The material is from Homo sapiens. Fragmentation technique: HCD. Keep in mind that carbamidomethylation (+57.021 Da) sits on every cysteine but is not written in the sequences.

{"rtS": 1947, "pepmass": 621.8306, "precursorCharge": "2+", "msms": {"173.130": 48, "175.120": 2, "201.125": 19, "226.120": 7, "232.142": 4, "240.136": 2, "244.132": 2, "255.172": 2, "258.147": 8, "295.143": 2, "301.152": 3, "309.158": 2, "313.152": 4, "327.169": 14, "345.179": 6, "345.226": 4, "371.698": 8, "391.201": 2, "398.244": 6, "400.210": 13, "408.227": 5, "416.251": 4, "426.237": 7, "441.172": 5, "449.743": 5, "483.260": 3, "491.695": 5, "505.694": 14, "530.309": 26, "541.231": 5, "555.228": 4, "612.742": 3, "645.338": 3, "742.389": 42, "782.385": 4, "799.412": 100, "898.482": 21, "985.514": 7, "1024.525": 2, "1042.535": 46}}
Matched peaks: 173.130 a2; 175.120 y1; 201.125 b2; 226.120 int(GSV-H2O); 232.142 y2; 240.136 b3-H2O; 244.132 int(GSV); 258.147 b3; 301.152 int(GSVG); 327.169 b4-H2O; 345.179 b4; 345.226 y3; 371.698 y7++; 391.201 y8-H2O++; 400.210 y8++; 426.237 b5-H2O; 449.743 y9++; 483.260 b6-H2O; 530.309 y5; 645.338 y6; 742.389 y7; 782.385 y8-NH3; 799.412 y8; 898.482 y9; 985.514 y10; 1024.525 y11-H2O; 1042.535 y11
What it could be:
1) SIGSVGPDGQLGR (prob. 0.99)
Mods: none
Precursor mass error: +8.2 ppm
Protein match: E3 ubiquitin-protein ligase TRIM32 (TRIM32, Q13049)
Taxon: Homo sapiens
Precursor neutral mass: 1241.647 Da
Residues the ladder does not order: S1-I2, G9-Q10